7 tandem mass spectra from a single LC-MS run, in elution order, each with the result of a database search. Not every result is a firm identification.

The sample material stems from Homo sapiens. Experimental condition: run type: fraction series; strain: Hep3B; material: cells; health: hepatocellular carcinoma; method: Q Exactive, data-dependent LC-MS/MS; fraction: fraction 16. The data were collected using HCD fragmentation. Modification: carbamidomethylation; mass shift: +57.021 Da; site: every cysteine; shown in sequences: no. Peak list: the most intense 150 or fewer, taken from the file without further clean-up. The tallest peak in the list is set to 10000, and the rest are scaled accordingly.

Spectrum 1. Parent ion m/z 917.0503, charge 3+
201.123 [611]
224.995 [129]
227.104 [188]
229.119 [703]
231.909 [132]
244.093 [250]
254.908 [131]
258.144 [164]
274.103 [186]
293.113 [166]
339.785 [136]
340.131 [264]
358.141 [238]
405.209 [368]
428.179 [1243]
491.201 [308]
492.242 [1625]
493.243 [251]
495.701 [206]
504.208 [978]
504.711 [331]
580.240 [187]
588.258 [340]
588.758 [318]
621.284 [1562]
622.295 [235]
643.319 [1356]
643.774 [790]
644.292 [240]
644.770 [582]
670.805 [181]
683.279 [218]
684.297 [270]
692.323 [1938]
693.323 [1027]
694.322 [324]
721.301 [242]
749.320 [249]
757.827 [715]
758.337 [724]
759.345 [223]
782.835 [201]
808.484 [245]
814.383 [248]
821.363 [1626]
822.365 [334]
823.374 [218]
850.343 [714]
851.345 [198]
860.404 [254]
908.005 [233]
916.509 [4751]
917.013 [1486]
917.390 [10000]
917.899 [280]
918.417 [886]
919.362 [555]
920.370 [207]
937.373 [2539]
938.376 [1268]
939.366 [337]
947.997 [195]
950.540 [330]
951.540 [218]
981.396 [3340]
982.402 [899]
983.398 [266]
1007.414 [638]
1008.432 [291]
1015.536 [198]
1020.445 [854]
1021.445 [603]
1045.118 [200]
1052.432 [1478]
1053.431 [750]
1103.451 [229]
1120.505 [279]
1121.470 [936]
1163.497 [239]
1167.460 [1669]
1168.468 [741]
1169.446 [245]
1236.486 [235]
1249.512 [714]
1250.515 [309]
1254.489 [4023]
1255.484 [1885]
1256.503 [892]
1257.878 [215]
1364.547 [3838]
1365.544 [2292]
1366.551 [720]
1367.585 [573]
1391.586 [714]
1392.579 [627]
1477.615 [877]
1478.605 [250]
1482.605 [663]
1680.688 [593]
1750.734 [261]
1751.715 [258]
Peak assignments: y3 +TER (405.209), y4 +S (492.242), y5 +E (621.284), y6 +A (692.323), y7 +E (821.363), y8 +C (981.396), y8^2 (491.201), y9 +A (1052.432), y10 +D (1167.460), y11 +S (1254.489), y12 +I (1367.585), y12^2 (684.297), y13 +D (1482.605), y11-H2O (1236.486), b11-NH3 (1249.512), b12-NH3 (1364.547), b13-NH3 (1477.615), b14-NH3^2 (782.835), b16-NH3 (1750.734), int. IS (201.123), int. PE (227.104), int. DI (229.119), int. QD (244.093), int. SDA (274.103), int. PSQD (428.179), int. PEHES (580.240), y4+i (493.243), y6+i (693.323), y6+2i (694.322), y7+i (822.365), y7+2i (823.374), y8+i (982.402), y8+2i (983.398), y9+i (1053.431), y10+i (1168.468), b11-NH3+i (1250.515), y11+i (1255.484), b12-NH3+i (1365.544), b12-NH3+2i (1366.551)
Interpretation: CTLPEHESPSQDISDACEAESTER via the M+1 peak, probability 0.90

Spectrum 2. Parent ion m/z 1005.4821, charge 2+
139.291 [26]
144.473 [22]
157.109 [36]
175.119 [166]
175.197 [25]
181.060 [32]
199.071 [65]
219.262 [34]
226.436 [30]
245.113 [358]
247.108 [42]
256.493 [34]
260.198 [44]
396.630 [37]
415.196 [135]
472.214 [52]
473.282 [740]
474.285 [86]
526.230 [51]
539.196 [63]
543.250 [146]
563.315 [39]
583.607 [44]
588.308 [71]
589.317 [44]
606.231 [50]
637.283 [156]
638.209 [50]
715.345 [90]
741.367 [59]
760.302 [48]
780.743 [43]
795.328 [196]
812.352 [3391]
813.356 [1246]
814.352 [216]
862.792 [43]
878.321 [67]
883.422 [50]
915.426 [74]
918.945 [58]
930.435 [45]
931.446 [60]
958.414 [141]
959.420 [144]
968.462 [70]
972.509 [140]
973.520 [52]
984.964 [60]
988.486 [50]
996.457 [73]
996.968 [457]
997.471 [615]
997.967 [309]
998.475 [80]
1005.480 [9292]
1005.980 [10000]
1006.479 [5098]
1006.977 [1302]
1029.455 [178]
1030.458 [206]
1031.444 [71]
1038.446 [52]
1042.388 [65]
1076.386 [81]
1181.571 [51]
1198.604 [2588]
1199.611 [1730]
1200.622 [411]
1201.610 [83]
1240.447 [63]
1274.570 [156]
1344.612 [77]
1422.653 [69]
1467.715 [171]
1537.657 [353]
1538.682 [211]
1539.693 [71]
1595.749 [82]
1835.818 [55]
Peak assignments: y1 +R (175.119), y4 +NLA (473.282), y5 +D (588.308), y9 (972.509), y11 +PE (1198.604), y14 +PGD (1467.715), y16 +GA (1595.749), b3 +REE (415.196), b4 +G (472.214), b5 +A (543.250), b8 +PGD (812.352), b10 +PE (1038.446), b14 (1422.653), y1-H2O (157.109), y11-NH3 (1181.571), b5-NH3 (526.230), b8-NH3 (795.328), parent-NH3^2 (996.968), parent^2 (1005.480), y4+i (474.285), b8+i (813.356), y9+i (973.520), parent-NH3^2+i (997.471), parent-NH3^2+2i (997.967), parent-NH3^2+3i (998.475), parent^2+i (1005.980), parent^2+2i (1006.479), parent^2+3i (1006.977), y11+i (1199.611), y11+2i (1200.622)
Interpretation: REEGAPGDPEAALEDNLAR, probability 0.90

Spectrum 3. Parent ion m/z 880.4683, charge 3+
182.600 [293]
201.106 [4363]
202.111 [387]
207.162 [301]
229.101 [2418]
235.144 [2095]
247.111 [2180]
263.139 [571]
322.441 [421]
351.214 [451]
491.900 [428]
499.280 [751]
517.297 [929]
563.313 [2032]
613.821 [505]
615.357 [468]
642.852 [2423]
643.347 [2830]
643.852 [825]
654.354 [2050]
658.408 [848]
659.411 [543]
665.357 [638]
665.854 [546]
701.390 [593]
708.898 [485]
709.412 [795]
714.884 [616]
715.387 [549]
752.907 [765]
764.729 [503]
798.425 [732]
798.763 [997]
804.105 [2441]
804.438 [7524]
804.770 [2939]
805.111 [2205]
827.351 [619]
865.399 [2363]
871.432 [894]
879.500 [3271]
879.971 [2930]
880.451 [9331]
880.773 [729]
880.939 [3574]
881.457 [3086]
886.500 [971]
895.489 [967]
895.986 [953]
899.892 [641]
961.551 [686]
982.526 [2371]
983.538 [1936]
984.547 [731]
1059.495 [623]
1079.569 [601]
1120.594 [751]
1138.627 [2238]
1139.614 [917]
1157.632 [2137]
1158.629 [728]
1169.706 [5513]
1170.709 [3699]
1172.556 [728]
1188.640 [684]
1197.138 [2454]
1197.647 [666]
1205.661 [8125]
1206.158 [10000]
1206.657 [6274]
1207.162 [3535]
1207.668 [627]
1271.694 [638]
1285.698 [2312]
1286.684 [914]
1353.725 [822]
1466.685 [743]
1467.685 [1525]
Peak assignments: y4 (517.297), y5 +H (654.354), y7 +LQ (895.489), y8 +S (982.526), y10 +GV (1138.627), y11 +F (1285.698), y11^2 (643.347), y21^2 (1205.661), y21^3 (804.105), b2 +PM (229.101), b8 (886.500), b12 (1353.725), y4-H2O (499.280), y10-H2O (1120.594), y21-NH3^2 (1197.138), b10-H2O (1079.569), a2 (201.106), int. PPR (351.214), int. PPRPPL (658.408), a2+i (202.111), y11^2+i (643.852), int. PPRPPL+i (659.411), y21^3+i (804.438), y21^3+2i (804.770), y21^3+3i (805.111), y8+i (983.538), y8+2i (984.547), y21-NH3^2+i (1197.647), y21^2+i (1206.158), y21^2+2i (1206.657), y21^2+3i (1207.162)
Interpretation: PMPPRPPLPNQQFGVSLQHLQEK via the M+1 peak, probability 0.90

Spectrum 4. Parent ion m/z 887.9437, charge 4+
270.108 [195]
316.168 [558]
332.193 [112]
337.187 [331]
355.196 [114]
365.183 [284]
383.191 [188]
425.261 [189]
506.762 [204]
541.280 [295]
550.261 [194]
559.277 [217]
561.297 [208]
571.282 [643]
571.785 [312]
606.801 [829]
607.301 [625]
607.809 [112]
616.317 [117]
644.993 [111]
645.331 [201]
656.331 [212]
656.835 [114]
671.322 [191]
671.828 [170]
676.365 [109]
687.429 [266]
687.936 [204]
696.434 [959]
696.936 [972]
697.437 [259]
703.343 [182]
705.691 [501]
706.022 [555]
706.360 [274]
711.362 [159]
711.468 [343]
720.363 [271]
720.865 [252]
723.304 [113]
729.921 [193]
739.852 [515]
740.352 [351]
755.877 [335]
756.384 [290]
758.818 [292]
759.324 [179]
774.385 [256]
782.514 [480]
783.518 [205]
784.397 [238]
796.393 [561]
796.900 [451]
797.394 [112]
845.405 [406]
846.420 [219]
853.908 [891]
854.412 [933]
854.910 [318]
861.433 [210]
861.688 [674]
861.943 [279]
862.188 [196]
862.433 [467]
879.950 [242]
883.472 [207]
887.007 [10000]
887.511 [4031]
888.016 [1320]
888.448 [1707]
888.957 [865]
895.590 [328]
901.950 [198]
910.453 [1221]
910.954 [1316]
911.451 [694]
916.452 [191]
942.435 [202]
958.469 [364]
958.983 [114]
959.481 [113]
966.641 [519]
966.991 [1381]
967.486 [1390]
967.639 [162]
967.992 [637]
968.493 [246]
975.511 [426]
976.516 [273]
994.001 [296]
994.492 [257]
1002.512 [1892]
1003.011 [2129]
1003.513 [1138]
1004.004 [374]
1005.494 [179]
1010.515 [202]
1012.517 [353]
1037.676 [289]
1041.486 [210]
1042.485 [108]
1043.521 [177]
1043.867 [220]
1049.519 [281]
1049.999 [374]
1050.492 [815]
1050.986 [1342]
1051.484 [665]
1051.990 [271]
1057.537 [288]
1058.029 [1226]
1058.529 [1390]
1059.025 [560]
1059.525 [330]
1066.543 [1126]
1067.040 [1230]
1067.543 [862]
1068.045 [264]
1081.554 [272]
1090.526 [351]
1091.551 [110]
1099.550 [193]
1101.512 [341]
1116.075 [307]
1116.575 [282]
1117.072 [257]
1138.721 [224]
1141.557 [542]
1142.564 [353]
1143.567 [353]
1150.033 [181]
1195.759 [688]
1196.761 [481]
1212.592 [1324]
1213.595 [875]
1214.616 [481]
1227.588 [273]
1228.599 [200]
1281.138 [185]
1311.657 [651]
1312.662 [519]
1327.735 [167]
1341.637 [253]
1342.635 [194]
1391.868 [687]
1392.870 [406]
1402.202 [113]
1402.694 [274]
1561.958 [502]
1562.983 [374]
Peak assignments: y3 +HLR (425.261), y5 +NH (676.365), y7 +GE (862.433), y8 +L (975.511), y9 +D (1090.526), y10 +H (1227.588), y11 +N (1341.637), y11^2 (671.322), y12^2 +H (739.852), y13^2 +L (796.393), y14^2 +D (853.908), y15^2 +I (910.453), y16^2 +L (966.991), y16^3 (644.993), y17^2 +A (1002.512), y18^2 +Q (1066.543), y18^3 (711.362), y19^2 +V (1116.075), y25^2 (1402.202), b26^3 (958.469), y7-NH3 (845.405), y17-NH3^2 (994.001), y18-H2O^2 (1057.537), y18-NH3^2 (1058.029), y16^3+i (645.331), y11^2+i (671.828), y12^2+i (740.352), y13^2+i (796.900), y14^2+i (854.412), y14^2+2i (854.910), y15^2+i (910.954), y15^2+2i (911.451), y16^2+i (967.486), y16^2+2i (967.992), y16^2+3i (968.493), y8+i (976.516), y17^2+i (1003.011), y17^2+2i (1003.513), y18-NH3^2+i (1058.529), y18-NH3^2+2i (1059.025), y18-NH3^2+3i (1059.525), y18^2+i (1067.040), y18^2+2i (1067.543), y18^2+3i (1068.045), y19^2+i (1116.575), y19^2+2i (1117.072), y10+i (1228.599), y11+i (1342.635), y25^2+i (1402.694)
Interpretation: (+42.01)-MALIQM(+15.99)GSVEEAVQALIDLHNHDLGENHHLR, probability 0.65 or (+42.01)-M(+15.99)ALIQMGSVEEAVQALIDLHNHDLGENHHLR, probability 0.35
Positional isomers that this scan does not fully resolve.

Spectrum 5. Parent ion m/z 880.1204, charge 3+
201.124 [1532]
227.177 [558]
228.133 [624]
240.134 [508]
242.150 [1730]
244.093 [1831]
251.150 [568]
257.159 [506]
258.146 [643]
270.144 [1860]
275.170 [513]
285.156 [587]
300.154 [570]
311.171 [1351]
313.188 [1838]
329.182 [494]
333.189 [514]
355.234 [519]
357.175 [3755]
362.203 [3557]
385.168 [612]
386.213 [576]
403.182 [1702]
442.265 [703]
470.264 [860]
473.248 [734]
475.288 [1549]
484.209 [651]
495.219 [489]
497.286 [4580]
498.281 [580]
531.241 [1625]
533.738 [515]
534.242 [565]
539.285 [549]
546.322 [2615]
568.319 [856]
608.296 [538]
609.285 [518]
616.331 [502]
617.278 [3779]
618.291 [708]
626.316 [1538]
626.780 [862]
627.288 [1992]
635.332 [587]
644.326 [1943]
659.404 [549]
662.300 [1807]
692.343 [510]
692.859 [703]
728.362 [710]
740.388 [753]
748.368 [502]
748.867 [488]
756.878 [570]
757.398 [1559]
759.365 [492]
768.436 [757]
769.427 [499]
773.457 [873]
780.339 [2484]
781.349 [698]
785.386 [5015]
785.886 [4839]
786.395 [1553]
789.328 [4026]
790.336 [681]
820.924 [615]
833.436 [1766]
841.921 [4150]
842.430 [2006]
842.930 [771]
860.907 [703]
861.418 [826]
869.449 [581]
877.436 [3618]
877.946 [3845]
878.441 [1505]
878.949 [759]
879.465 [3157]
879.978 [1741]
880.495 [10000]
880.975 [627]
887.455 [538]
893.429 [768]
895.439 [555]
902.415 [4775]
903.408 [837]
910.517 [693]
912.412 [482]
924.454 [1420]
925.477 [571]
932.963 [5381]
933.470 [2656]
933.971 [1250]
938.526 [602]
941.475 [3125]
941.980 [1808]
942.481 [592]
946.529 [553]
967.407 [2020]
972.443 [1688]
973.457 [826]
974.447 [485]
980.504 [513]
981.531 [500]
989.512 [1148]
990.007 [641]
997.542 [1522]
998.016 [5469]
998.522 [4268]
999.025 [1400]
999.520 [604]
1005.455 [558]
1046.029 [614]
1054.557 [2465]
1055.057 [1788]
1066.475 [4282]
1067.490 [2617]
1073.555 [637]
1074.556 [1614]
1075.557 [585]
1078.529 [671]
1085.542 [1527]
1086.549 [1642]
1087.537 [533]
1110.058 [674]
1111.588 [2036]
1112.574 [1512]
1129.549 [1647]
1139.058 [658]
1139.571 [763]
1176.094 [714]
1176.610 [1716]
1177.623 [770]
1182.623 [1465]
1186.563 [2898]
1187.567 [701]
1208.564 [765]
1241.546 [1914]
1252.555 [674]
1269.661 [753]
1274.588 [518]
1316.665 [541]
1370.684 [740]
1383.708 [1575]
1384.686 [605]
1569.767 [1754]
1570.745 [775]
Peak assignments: y2 +QK (275.170), y3 +S (362.203), y4 +L (475.288), y5 +A (546.322), y6 +I (659.404), y7 +N (773.457), y8 +H (910.517), y9 +S (997.542), y10 +N (1111.588), y11 +A (1182.623), y12 +S (1269.661), y12^2 (635.332), y13 +N (1383.708), y13^2 (692.343), y14^2 +E (756.878), y15 +G (1569.767), y15^2 (785.386), y16^2 +L (841.921), y17^2 +A (877.436), y18^2 +Q (941.475), y19^2 +L (998.016), y20^2 +L (1054.557), y22^2 +DQ (1176.094), b4 (403.182), b5 +Q (531.241), b6 +L (644.326), b7 +L (757.398), b22^2 (1139.058), y2-H2O (257.159), y2-NH3 (258.146), y9-NH3 (980.504), y14-NH3^2 (748.368), y18-NH3^2 (932.963), y19-NH3^2 (989.512), y20-NH3^2 (1046.029), y21-NH3^2 (1110.058), b3-H2O (270.144), b4-H2O (385.168), b6-H2O (626.316), b6-NH3 (627.288), b7-NH3 (740.388), b18-H2O^2 (924.454), a6 (616.331), int. SI (201.124), int. LL (227.177), int. NI (228.133), int. QL (242.150), int. DQ (244.093), int. LGE (300.154), int. LSQ-H2O (311.171), int. LQA (313.188), int. LSQ (329.182), int. QLL (355.234), int. IDQ (357.175), int. IDQL (470.264), y14-NH3^2+i (748.867), y15^2+i (785.886), y16^2+i (842.430), y16^2+2i (842.930), y18-NH3^2+i (933.470), y18-NH3^2+2i (933.971), y18^2+i (941.980), y18^2+2i (942.481), y19-NH3^2+i (990.007), y19^2+i (998.522), y19^2+2i (999.025), y19^2+3i (999.520), y20^2+i (1055.057)
Interpretation: SSIDQLLQALGENSANSHNIALSQK, probability 0.99

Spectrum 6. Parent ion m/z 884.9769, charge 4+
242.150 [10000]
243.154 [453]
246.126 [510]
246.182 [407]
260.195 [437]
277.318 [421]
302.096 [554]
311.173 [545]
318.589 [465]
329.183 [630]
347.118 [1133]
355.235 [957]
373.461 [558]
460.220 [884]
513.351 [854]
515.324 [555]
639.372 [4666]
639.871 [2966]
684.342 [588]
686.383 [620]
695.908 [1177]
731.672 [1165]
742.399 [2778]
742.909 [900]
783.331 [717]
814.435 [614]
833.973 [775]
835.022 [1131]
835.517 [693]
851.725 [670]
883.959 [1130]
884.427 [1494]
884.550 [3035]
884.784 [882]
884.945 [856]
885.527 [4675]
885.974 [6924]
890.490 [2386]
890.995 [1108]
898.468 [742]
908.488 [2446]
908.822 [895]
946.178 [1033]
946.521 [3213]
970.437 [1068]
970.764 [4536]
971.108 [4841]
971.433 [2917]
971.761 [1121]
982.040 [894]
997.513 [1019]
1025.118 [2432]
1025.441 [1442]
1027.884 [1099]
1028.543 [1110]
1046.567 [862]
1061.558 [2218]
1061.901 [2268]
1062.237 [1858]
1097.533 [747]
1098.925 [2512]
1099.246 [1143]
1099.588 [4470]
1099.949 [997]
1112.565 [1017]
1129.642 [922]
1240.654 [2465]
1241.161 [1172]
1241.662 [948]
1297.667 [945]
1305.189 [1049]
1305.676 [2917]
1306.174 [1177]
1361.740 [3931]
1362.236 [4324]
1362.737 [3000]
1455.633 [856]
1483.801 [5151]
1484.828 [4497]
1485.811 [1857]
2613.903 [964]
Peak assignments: y2 +LK (260.195), y10 (1129.642), y14 (1483.801), y14^2 (742.399), y24^2 (1240.654), y25^2 +E (1305.189), y26^2 +I (1361.740), y31^3 (1098.925), b2 +LQ (242.150), b3 +L (355.235), b7 (814.435), y19-H2O^2 (982.040), b6-NH3 (684.342), int. DAD (302.096), int. LTN-H2O (311.173), int. LTN (329.183), int. LTNM (460.220), b2+i (243.154), y24^2+i (1241.161), y24^2+2i (1241.662), y26^2+i (1362.236), y26^2+2i (1362.737)
Interpretation: LQLTNMIIEGGHFTLGAQKPAADADLQLSEILK via the M+1 peak, probability 0.90

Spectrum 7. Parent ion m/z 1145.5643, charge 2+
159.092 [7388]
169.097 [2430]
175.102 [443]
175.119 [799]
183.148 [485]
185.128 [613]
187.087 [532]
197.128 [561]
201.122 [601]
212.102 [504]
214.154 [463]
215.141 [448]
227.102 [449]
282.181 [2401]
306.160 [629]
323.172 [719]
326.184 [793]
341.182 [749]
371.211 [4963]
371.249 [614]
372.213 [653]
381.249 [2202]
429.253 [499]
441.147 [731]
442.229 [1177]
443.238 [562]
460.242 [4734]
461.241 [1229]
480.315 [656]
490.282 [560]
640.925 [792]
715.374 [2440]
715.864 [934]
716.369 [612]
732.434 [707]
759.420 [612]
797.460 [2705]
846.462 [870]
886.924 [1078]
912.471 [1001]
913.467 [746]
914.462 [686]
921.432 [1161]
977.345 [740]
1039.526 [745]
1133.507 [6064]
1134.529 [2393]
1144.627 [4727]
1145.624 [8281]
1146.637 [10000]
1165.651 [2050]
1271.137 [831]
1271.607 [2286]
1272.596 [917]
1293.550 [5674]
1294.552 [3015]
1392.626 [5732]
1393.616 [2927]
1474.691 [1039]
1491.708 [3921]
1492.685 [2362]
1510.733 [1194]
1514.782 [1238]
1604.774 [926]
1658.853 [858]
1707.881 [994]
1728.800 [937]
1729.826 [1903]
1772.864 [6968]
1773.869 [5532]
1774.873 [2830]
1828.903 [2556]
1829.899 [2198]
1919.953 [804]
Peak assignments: y8 (921.432), y10 +PD (1133.507), y11 +C (1293.550), y12 +V (1392.626), y13 +V (1491.708), y14 +L (1604.774), y16 +PA (1772.864), y16^2 (886.924), y17 +F (1919.953), b2 +AL (185.128), b3 +W (371.211), y13-NH3 (1474.691), int. PA (169.097), int. PAL (282.181), int. PALV (381.249), int. FPAL (429.253), W immonium (159.092), b3+i (372.213), y11+i (1294.552), y16+i (1773.869), y16+2i (1774.873)
Interpretation: ALWFPALVVCPDCSDEIAVK, probability 0.90